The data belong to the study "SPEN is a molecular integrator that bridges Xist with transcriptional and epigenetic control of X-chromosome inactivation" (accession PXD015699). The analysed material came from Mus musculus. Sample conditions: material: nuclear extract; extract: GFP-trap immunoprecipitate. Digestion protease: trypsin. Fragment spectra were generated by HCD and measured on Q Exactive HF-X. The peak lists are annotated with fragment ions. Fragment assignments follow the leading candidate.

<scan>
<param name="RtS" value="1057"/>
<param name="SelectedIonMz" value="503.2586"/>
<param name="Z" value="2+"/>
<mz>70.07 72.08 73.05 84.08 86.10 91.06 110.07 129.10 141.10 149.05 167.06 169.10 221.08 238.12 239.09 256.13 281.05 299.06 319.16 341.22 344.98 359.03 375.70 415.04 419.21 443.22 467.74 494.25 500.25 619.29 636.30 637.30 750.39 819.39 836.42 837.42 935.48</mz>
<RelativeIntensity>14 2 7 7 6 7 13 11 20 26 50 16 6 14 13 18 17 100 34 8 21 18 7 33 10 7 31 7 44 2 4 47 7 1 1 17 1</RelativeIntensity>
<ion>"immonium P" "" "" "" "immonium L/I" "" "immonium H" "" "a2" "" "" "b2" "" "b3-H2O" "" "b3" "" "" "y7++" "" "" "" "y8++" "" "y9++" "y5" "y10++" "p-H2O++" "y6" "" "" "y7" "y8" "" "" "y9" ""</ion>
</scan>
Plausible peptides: {"APSIHGGSGGR[Label:13C(6)15N(4)]": "99%"}
PTMs: a heavy SILAC label on R11 | Intensity explained: 48% | Bonds covered: 6 of 10 | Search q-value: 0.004 | Taxon: Mus musculus | Precursor neutral mass: 1004.503 Da